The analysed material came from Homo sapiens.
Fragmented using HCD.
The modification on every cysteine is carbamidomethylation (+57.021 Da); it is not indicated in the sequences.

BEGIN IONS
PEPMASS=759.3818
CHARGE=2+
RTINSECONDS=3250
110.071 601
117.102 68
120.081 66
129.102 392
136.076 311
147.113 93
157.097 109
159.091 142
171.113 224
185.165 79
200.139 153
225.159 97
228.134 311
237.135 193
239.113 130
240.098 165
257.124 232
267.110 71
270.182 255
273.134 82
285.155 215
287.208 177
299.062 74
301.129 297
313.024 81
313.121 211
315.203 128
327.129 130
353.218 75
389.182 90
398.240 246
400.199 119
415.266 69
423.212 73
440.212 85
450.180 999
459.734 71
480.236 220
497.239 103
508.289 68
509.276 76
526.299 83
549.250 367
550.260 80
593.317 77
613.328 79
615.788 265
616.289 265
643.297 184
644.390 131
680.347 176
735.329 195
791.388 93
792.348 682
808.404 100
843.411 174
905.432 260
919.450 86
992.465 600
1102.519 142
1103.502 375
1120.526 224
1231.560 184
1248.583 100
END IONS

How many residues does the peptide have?
Residues: 13.

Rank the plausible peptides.
LGVQQSLGWVHYM, firm

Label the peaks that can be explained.
H immonium 110.071, internal GV-CO 129.102, Y immonium 136.076, internal GV 157.097, W immonium 159.091, b2 171.113, internal VQ-CO 200.139, internal VQ 228.134, internal VH 237.135, internal QQ 257.124, b3 270.182, internal HY-CO 273.134, internal GVQ 285.155, internal HY 301.129, y2 313.121, b4 398.240, internal VHY 400.199, internal WVH 423.212, y3 450.180, internal GWVH 480.236, b5-H2O 508.289, b5-NH3 509.276, b5 526.299, y4 549.250, b6 613.328, y10-H2O++ 615.788, y10-H2O++ M+1 616.289, y5 735.329, y6 792.348, y7 905.432, y8 992.465, y9-H2O 1102.519, y9-NH3 1103.502, y9 1120.526, y10-NH3 1231.560, y10 1248.583

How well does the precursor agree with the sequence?
Theoretical m/z 759.3821; mass error -0.4 ppm.

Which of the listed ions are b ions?
b2, b3, b4, b5 and b6.

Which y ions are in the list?
y2, y3, y4, y5, y6, y7, y8, y9 and y10.